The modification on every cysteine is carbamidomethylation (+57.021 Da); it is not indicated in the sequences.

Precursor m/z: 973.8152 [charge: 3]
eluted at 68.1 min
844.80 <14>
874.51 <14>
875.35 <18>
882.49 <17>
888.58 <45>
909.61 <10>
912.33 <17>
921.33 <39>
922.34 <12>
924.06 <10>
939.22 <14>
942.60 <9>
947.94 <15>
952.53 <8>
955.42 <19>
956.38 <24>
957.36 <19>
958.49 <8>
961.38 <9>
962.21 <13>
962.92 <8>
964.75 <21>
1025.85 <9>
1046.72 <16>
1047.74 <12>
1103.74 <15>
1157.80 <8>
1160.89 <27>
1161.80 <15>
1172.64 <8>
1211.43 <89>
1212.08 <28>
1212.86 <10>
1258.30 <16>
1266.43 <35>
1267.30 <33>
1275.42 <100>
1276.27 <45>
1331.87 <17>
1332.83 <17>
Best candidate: DAAIQTDLQSESSQEEVRDTINQLTK
Est. probability: 0.90
Error: +4.5 ppm
Explained intensity: 43%
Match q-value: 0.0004
Protein match: A-kinase anchor protein 9 (Akap9, Q70FJ1)
Position in protein: 2705-2730
Identified fragments:
y22^2 1275.42
y21^2 1211.43
y23^3 888.58
y20^2 1160.89
b9 956.38
b9 13C 957.36
y23^2 1331.87
y18^2 1046.72
y15^2 874.51
y16^2 939.22
b11 1172.64

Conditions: The biological material was derived from Mus musculus. Sample conditions: run type: fraction series; material: brain; extract: whole proteome, in-gel tryptic digest; fraction: 1. The proteins had been digested by trypsin. Data were collected with CID fragmentation on LTQ Orbitrap. Fragment tolerance: 0.5 m/z.